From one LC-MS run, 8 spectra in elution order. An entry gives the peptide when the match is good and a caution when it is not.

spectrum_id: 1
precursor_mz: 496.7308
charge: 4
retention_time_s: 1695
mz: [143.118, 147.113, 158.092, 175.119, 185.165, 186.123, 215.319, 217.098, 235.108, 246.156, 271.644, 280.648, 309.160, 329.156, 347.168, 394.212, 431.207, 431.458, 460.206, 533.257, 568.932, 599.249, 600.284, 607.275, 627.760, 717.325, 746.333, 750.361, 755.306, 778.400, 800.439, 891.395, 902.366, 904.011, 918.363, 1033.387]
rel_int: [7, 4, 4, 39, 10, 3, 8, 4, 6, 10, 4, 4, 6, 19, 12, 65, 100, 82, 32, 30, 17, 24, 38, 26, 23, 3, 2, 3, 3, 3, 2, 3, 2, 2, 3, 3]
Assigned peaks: y1 +R 175.119; y3 +GD 347.168; y5²⁺ +GR 280.648; y6²⁺ +G 309.160; y8²⁺ +GI 394.212; y10²⁺ +YD 533.257; y16⁴⁺ 431.207; b8²⁺ 460.206; b10²⁺ +YD 599.249; b11²⁺ +G 627.760; y1-NH3 158.092; y3-H2O 329.156; y5-H2O²⁺ 271.644; y6-NH3 600.284; y14-NH3²⁺ 717.325; a2 235.108; y16⁴⁺ 13C 431.458
Candidate: FDDRGRGDYDGIGGRGDR
How sure: probable
Modifications: none | Calculated monoisotopic mass: 1982.8943 Da | Protein match: ATP-dependent RNA helicase DDX3X (Ddx3x, Q62167) | Observed mass: 1982.894 Da

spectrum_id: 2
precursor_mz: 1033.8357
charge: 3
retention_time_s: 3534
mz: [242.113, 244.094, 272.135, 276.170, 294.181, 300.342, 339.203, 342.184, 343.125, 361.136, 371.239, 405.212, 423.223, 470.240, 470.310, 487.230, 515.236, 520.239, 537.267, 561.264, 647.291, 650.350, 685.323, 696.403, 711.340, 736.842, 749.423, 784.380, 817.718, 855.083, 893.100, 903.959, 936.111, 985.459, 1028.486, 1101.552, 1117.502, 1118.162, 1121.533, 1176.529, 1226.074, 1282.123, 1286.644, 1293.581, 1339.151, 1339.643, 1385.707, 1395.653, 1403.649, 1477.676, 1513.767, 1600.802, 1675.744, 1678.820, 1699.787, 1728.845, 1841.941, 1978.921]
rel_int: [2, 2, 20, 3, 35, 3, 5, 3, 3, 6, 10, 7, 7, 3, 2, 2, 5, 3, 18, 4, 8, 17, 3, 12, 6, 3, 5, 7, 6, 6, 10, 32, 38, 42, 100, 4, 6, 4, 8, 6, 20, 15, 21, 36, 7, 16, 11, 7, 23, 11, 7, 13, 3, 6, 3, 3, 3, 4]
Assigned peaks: y2 +FK 294.181; y3 +E 423.223; y4 +N 537.267; y5 +L 650.350; y6 +V 749.423; y13 1678.820; y14²⁺ +K 903.959; b2 +RD 272.135; b4 +GW 515.236; b10 1121.533; b10²⁺ 561.264; b12 +GD 1293.581; b12²⁺ 647.291; b13²⁺ +K 711.340; b22²⁺ 1282.123; b23²⁺ +N 1339.151; b24²⁺ +E 1403.649; y2-H2O 276.170; y3-H2O 405.212; y4-NH3 520.239; int PAMGI 470.240; b23²⁺ 13C 1339.643
Candidate: RDGWPAMGIHGDKSQQERDWVLNEFK
How sure: probable
Modifications: none | Calculated monoisotopic mass: 3098.4781 Da | Protein match: Probable ATP-dependent RNA helicase DDX5 (Ddx5, Q61656) | Observed mass: 3098.485 Da

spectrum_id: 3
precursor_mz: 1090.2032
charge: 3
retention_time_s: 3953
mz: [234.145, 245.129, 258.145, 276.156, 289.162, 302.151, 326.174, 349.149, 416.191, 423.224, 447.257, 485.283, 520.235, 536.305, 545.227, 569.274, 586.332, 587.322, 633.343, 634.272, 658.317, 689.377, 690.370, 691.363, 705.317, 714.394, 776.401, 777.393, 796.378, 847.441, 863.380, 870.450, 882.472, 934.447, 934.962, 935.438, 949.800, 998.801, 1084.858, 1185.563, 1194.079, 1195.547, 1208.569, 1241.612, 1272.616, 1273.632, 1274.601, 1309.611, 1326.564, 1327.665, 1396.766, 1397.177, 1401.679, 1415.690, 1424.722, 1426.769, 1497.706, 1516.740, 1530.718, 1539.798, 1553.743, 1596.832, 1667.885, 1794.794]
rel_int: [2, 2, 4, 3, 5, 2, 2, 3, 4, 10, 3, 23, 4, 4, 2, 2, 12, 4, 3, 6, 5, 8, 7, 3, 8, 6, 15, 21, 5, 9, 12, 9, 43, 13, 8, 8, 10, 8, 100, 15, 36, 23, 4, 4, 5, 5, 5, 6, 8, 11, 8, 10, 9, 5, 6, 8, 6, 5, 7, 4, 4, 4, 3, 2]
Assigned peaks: y2 +EK 276.156; y3 +F 423.224; y4 +L 536.305; y8 882.472; y22²⁺ 1241.612; b3 +NSF 349.149; b11 1272.616; b12 +E 1401.679; b13 +E 1530.718; b21²⁺ 1194.079; y2-H2O 258.145; b21-NH3²⁺ 1185.563
Candidate: NSFQPVNSLREEERRESAAADAGFALFEK
How sure: probable
Modifications: none | Calculated monoisotopic mass: 3267.5909 Da | Protein match: RNA-binding protein 5 (Rbm5, Q91YE7) | Observed mass: 3267.588 Da

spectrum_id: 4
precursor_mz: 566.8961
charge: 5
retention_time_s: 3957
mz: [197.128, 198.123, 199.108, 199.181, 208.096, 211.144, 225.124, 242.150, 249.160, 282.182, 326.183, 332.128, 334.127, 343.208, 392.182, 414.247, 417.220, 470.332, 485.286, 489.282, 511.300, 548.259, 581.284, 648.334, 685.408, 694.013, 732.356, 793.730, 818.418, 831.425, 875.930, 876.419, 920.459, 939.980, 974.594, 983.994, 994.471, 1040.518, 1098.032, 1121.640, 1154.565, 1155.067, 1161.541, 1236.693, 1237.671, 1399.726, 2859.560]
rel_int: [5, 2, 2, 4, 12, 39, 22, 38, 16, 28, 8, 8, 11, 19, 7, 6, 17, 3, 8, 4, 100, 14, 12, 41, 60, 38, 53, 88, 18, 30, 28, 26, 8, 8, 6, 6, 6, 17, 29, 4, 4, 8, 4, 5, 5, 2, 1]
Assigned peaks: y3 +NQR 417.220; y4 +M 548.259; y8 994.471; y13²⁺ 818.418; y14²⁺ +D 875.930; y15²⁺ +K 939.980; y18²⁺ +GGS 1040.518; y18³⁺ 694.013; y19²⁺ +D 1098.032; y19³⁺ 732.356; y20²⁺ +I 1154.565; y21³⁺ +A 793.730; y22³⁺ +L 831.425; b2 +IQ 242.150; b2-NH3 225.124; int PL 211.144; int PLA 282.182; y20²⁺ 13C 1155.067
Candidate: IQPLAIDGGSKDEIDRKLEGFMNQR
How sure: secure
Modifications: none | Calculated monoisotopic mass: 2829.4443 Da | Protein match: DNA repair and recombination protein RAD54-like (Rad54l, P70270) | Observed mass: 2829.444 Da

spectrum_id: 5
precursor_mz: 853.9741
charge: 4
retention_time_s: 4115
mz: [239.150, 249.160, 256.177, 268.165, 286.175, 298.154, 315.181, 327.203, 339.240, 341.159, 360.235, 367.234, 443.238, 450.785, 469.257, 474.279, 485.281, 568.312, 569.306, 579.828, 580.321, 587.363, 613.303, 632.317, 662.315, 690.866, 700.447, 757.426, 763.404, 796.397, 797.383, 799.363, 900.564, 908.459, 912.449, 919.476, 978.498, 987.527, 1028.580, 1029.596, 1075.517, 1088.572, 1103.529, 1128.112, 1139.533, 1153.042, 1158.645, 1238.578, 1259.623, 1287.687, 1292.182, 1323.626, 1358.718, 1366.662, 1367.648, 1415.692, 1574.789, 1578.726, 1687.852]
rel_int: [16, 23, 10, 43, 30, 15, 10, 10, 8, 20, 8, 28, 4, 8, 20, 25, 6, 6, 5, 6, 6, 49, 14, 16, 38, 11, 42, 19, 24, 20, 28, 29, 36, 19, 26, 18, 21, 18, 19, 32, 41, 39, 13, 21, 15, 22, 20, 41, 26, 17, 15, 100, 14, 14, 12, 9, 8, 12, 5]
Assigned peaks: y3 +KGR 360.235; y4 +N 474.279; y5 +L 587.363; y6 +I 700.447; y8 +SL 900.564; y8²⁺ 450.785; y9 +E 1029.596; y10 +E 1158.645; y10²⁺ 579.828; y11 +E 1287.687; y12 +A 1358.718; y14 +SE 1574.789; b8 987.527; b9 +T 1088.572; b13²⁺ 757.426; b20²⁺ 1128.112; a2 249.160; int PTK 327.203
Candidate: IYSLREPQTPTKVIVLSEAEEESLILNKGR
How sure: probable
Modifications: none | Calculated monoisotopic mass: 3411.8613 Da | Observed mass: 3411.867 Da

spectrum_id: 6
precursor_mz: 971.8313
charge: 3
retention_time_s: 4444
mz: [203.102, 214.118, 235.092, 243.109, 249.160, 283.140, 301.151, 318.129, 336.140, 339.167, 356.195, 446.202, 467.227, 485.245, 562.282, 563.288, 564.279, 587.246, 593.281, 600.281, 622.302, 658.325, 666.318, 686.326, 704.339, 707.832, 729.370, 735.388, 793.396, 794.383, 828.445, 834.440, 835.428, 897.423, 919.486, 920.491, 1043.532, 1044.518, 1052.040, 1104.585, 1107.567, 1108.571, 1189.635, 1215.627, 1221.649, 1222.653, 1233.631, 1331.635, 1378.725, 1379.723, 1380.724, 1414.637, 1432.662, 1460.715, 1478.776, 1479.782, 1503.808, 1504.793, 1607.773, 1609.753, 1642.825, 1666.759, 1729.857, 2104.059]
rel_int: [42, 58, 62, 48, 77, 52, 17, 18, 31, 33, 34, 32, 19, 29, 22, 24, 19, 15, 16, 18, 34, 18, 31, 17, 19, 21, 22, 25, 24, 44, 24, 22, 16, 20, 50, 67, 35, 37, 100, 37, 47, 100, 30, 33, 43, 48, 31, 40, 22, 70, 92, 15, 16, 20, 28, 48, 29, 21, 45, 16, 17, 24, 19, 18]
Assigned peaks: y4 485.245; y5 +H 622.302; y6 +L 735.388; y10 1189.635; y13 +SQV 1503.808; y19²⁺ 1052.040; y23²⁺ 1215.627; b2 +QN 243.109; b3 +L 356.195; y19-NH3²⁺ 1043.532; b3-NH3 339.167; b4-NH3 467.227; b8-H2O 793.396; b8-NH3 794.383; b16-H2O 1607.773; int PTMNGV 600.281
Candidate: QNLQGGNVPTMNGVSQVLQNVLHHSNK
How sure: probable
Modifications: none | Calculated monoisotopic mass: 2912.4675 Da | Protein match: Probable JmjC domain-containing histone demethylation protein 2C (Jmjd1c, Q69ZK6) | Observed mass: 2912.472 Da
Probably co-isolated: NVSYVSAISTPIFSAQEK/2 at m/z 971.00, with b2 214.118; b3 301.151; y5 562.282; b8 834.440; y8 919.486; y10 1107.567; y13 1378.725; b13 1379.723

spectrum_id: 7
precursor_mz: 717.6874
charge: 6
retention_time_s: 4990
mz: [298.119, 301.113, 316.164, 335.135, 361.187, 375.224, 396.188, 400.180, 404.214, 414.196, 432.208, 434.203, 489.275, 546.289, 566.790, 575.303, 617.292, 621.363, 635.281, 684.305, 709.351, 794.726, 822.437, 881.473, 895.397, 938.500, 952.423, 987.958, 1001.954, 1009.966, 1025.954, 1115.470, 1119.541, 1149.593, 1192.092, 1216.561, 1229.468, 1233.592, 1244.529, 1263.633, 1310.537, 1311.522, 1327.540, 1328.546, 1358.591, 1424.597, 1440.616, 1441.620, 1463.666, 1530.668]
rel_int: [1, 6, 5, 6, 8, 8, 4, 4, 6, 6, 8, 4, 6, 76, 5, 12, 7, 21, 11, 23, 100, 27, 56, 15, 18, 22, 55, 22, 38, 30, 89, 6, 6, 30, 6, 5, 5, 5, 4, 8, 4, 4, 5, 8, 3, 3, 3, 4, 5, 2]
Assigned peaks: y5 621.363; y7 +PY 881.473; y8 +G 938.500; y10 +PN 1149.593; y10²⁺ 575.303; y11 +N 1263.633; y20³⁺ 794.726; b5 432.208; b14 1463.666; y10-NH3²⁺ 566.790; b4-H2O 301.113; b5-H2O 414.196; b17-NH3²⁺ 895.397; a5 404.214
Candidate: SSSGLLEWDSKSDALETLGFLNHYQMKNPNGPYPYTLK
How sure: uncertain
Observed mass: 4300.081 Da

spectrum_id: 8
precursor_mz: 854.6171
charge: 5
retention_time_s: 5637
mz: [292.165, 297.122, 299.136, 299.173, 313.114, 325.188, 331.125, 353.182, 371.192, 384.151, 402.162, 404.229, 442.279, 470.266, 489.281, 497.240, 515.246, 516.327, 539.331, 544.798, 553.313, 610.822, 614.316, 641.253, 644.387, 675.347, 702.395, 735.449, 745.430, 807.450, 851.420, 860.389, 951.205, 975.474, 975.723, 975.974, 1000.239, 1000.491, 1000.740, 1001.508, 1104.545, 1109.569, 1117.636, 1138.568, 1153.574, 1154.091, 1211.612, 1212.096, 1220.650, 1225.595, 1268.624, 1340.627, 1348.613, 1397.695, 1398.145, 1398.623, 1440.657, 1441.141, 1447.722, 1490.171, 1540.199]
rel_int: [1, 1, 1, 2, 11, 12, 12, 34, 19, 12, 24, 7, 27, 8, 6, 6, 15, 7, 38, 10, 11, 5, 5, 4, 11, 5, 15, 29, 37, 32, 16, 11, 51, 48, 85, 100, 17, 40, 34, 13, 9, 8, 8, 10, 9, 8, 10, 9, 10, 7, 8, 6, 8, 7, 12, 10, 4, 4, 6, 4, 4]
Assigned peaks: y4 516.327; y5 +Q 644.387; y6 +Y 807.450; y6²⁺ 404.229; y8²⁺ +GI 489.281; y9²⁺ +Q 553.313; y10 +D 1220.650; y10²⁺ 610.822; y11²⁺ +E 675.347; b4 371.192; b5 +V 470.266; y9-NH3²⁺ 544.798; y16-H2O²⁺ 975.974; b4-H2O 353.182; int QGI 299.173
Candidate: (ac)-AGTVVLDDVELREAQRDYLDFLDDEEDQGIYQNKVR
How sure: probable
Modifications: acetylation on the N-terminus | Calculated monoisotopic mass: 4268.0509 Da | Protein match: DNA replication licensing factor MCM3 (Mcm3, P25206) | Observed mass: 4268.049 Da

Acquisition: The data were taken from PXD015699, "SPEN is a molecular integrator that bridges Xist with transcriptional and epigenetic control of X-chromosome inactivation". The sample analysed here came from Mus musculus. The sample: material: nuclear extract; extract: GFP-trap immunoprecipitate. Enzymatic digestion was performed using trypsin. The fragmentation method was HCD, and the measurements were made on Q Exactive HF-X.